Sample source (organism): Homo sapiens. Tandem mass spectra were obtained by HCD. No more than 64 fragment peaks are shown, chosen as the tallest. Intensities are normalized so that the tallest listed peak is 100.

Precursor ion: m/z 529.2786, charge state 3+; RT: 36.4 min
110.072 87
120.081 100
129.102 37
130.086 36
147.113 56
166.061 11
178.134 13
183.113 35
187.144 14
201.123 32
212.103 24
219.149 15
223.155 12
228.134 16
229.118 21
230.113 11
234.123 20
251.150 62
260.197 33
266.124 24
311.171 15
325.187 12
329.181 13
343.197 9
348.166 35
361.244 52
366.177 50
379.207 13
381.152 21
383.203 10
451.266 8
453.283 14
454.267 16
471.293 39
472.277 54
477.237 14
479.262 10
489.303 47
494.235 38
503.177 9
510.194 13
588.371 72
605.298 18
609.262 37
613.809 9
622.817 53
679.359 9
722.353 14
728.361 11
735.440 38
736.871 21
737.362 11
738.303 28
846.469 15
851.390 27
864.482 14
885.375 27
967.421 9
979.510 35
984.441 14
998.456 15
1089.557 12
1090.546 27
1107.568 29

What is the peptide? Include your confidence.
IDLHQDEFVQTLK (confidence 99%)

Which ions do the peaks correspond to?
110.072,H immonium
120.081,F immonium
129.102,y1-H2O
130.086,y1-NH3
147.113,y1
201.123,a2
212.103,int QT-H2O
223.155,int LH-CO
228.134,int VQ
229.118,b2
230.113,int QT
251.150,int LH
260.197,y2
266.124,int HQ
311.171,int VQT-H2O
325.187,int QTL-H2O
329.181,int VQT
343.197,int QTL
361.244,y3
366.177,int DLH
379.207,int LHQ
381.152,int HQD
451.266,a4
471.293,y4-H2O
472.277,y4-NH3
479.262,b4
489.303,y4
494.235,int DLHQ
510.194,int HQDE
588.371,y5
613.809,y10-H2O 2+
622.817,y10 2+
679.359,y11 2+
722.353,b6
728.361,y12-NH3 2+
735.440,y6
736.871,y12 2+
846.469,y7-H2O
851.390,b7
864.482,y7
979.510,y8
998.456,b8
1089.557,y9-H2O
1090.546,y9-NH3
1107.568,y9

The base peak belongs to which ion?
At m/z 120.081: F immonium, corresponding to the immonium ion of phenylalanine.

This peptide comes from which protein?
Beta-Ala-His dipeptidase (CNDP1, Q96KN2), residues 42 to 54.

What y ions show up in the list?
y1, y2, y3, y4, y5, y6, y7, y8, y9, y10, y11 and y12.